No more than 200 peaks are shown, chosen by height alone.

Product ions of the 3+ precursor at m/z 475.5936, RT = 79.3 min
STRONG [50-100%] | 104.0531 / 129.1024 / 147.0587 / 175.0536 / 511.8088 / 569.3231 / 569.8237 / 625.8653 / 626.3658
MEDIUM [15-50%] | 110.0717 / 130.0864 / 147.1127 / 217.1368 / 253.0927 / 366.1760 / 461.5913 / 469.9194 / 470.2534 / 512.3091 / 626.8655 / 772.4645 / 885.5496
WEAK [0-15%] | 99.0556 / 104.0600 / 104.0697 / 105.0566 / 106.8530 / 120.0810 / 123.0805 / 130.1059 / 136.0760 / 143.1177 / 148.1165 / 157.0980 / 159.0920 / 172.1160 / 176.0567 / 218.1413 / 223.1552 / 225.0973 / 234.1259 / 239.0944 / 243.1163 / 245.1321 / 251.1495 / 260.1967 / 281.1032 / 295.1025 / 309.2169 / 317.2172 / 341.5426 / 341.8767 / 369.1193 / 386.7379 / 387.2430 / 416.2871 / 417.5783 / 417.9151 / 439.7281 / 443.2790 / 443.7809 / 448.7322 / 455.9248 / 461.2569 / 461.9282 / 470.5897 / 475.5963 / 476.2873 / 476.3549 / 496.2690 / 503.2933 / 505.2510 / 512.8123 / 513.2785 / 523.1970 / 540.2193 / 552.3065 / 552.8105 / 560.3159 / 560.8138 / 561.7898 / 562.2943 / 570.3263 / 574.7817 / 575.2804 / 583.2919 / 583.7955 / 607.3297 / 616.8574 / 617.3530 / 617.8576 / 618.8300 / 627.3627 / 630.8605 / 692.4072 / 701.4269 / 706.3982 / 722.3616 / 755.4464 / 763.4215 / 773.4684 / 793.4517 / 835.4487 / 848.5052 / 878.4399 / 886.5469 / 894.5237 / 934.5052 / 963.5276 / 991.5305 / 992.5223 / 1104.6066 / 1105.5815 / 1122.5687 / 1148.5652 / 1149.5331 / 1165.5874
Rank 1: (+43.01)-MLDHIAREVGLK, probability 99%
Molecular formula: C61H105N19O18S | Monoisotopic mass: 1423.7606 Da | Taxon: Homo sapiens | Precursor neutral mass: 1423.759 Da | Stretches of unproven order: R7-E8
Fragment matches: 104.0531 is immonium M, 105.0566 is immonium M isotope, 110.0717 is immonium H, 129.1024 is y1-H2O, 130.0864 is y1-NH3, 130.1059 is y1-H2O isotope, 147.0587 is a1, 147.1127 is y1, 148.1165 is y1 isotope, 157.0980 is VG internal, 175.0536 is b1, 176.0567 is b1 isotope, 223.1552 is HI-CO internal, 225.0973 is DH-CO internal, 251.1495 is HI internal, 253.0927 is DH internal, 260.1967 is y2, 317.2172 is y3, 341.5426 is y9^3+, 341.8767 is y9^3+ isotope, 366.1760 is LDH internal, 386.7379 is y7^2+, 387.2430 is y7^2+ isotope, 416.2871 is y4, 417.5783 is y11^3+, 443.2790 is y8^2+, 443.7809 is y8^2+ isotope, 469.9194 is parent-NH3^3+, 470.2534 is parent-NH3^3+ isotope, 470.5897 is parent-NH3^3+ 2nd isotope, 475.5963 is parent^3+, 503.2933 is y9-NH3^2+, 505.2510 is b8^2+, 511.8088 is y9^2+, 512.3091 is y9^2+ isotope, 512.8123 is y9^2+ 2nd isotope, 540.2193 is b4, 560.3159 is y10-H2O^2+, 560.8138 is y10-H2O^2+ isotope, 569.3231 is y10^2+, 569.8237 is y10^2+ isotope, 570.3263 is y10^2+ 2nd isotope, 574.7817 is b10-NH3^2+, 575.2804 is b10-NH3^2+ isotope, 583.2919 is b10^2+, 583.7955 is b10^2+ isotope, 616.8574 is y11-H2O^2+, 617.3530 is y11-NH3^2+, 617.8576 is y11-NH3^2+ isotope, 625.8653 is y11^2+, 626.3658 is y11^2+ isotope, 626.8655 is y11^2+ 2nd isotope, 627.3627 is y11^2+ 3rd isotope, 701.4269 is y6, 755.4464 is y7-NH3, 772.4645 is y7, 773.4684 is y7 isotope, 885.5496 is y8, 886.5469 is y8 isotope, 1165.5874 is b10

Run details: Species: Homo sapiens. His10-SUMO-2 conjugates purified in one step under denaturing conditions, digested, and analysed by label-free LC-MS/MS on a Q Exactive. The sample: strain: U2OS; treatment: hydroxyurea; time: 24 h; extract: His10-SUMO-2 conjugate purification (denaturing). Protease for the digest: trypsin. Precursors were fragmented using HCD.